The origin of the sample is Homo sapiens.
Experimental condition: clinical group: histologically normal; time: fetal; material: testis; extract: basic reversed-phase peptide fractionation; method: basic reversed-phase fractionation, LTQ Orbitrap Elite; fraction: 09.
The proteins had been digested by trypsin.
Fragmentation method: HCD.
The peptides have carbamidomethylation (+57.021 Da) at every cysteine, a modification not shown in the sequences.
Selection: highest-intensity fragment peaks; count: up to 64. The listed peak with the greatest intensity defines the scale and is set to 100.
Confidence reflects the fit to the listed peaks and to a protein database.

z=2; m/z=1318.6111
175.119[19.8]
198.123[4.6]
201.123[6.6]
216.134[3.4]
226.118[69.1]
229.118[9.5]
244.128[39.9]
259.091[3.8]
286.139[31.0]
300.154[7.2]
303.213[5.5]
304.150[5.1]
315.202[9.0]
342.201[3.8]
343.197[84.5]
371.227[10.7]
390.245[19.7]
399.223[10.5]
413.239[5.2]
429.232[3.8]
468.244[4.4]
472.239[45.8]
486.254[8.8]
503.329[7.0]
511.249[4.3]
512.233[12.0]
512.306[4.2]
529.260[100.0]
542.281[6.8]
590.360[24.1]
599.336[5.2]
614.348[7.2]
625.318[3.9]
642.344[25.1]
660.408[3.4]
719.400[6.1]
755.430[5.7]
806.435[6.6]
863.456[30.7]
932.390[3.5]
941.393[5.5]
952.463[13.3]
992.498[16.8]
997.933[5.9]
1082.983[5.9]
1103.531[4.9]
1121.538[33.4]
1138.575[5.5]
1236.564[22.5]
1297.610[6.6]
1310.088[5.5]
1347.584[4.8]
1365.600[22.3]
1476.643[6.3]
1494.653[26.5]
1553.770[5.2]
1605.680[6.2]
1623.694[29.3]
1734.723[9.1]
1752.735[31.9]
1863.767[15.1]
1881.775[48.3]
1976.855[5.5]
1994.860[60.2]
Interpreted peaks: y1 +R 175.12; y2 +K 303.21; y3 +S 390.25; y4 +I 503.33; y5 +S 590.36; y6 +E 719.40; y7 +S 806.44; y8 +G 863.46; y9 +E 992.50; y10 +E 1121.54; y11 +D 1236.56; y12 +E 1365.60; y13 +E 1494.65; y14 +E 1623.69; y15 +E 1752.74; y16 +E 1881.78; y16++ 941.39; y17 +I 1994.86; y17++ 997.93; y19++ +GI 1082.98; b2 +[Carbamyl]-SI 244.13; b3 +V 343.20; b4 +E 472.24; b5 +G 529.26; b6 +I 642.34; b7 +I 755.43; y10-H2O 1103.53; y13-H2O 1476.64; y14-H2O 1605.68; y15-H2O 1734.72; y16-H2O 1863.77; y16-H2O++ 932.39; y17-H2O 1976.86; b2-H2O 226.12; b5-H2O 511.25; a2 216.13; a3 315.20; a6 614.35; precursor-NH3++ 1310.09; internal SI 201.12; internal VE 229.12; internal EE 259.09; internal VEG 286.14; internal EGI 300.15; internal IVE 342.20; internal IVEG 399.22; internal EGII 413.24
Plausible peptides:
- [Carbamyl]-SIVEGIIEEEEEDEEGSESISKR (confidence 99%)
Modified residues: carbamylation on the N-terminus
Molecular formula: C107H174N28O49
Calculated monoisotopic mass: 2635.1984 Da
Mass error: +3.5 ppm
Share of listed intensity explained: 90%
Source protein: Protein phosphatase methylesterase 1 (PPME1, Q9Y570)
Location: 249-271
Species: Homo sapiens
Order taken from the database: S1-I2